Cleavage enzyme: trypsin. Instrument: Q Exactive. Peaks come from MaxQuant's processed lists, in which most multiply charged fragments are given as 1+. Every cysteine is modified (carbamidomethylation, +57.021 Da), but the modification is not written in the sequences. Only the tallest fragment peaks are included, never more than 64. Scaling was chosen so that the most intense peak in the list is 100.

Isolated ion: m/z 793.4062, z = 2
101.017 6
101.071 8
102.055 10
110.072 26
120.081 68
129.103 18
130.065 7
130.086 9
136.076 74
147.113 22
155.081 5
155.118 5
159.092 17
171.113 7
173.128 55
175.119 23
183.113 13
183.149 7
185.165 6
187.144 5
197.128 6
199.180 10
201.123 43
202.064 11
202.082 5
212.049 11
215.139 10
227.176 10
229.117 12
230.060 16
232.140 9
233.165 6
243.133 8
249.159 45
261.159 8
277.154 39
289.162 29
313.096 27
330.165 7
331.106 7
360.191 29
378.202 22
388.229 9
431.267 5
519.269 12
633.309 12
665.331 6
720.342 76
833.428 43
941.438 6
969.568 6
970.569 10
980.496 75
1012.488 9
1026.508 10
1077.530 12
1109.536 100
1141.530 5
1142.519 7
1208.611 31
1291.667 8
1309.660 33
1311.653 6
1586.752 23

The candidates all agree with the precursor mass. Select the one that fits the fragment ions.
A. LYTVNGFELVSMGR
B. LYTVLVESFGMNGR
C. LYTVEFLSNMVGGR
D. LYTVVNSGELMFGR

C fits best. Series b and y, matched ions: 7 for A, 7 for B, 14 for C and 7 for D.

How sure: 0.99
Peaks accounted for: y10 (1109.536) | y7 (720.342) | y9 (980.496) | imm. Y (136.076) | imm. F (120.081) | int(TV-CO) (173.128) | a2 (249.159) | int(TV) (201.123) | y8 (833.428) | b2 (277.154) | y12 (1309.660) | y11 (1208.611) | b3-H2O (360.191) | y3 (289.162) | y1 (175.119) | b3 (378.202) | int(TV-H2O) (183.113) | y5 (519.269) | int(VE) (229.117) | y6 (633.309) | imm. E (102.055) | y4 (388.229) | y2 (232.140) | int(FL) (261.159) | int(TVE) (330.165) | int(FL-CO) (233.165) | int(SN) (202.082)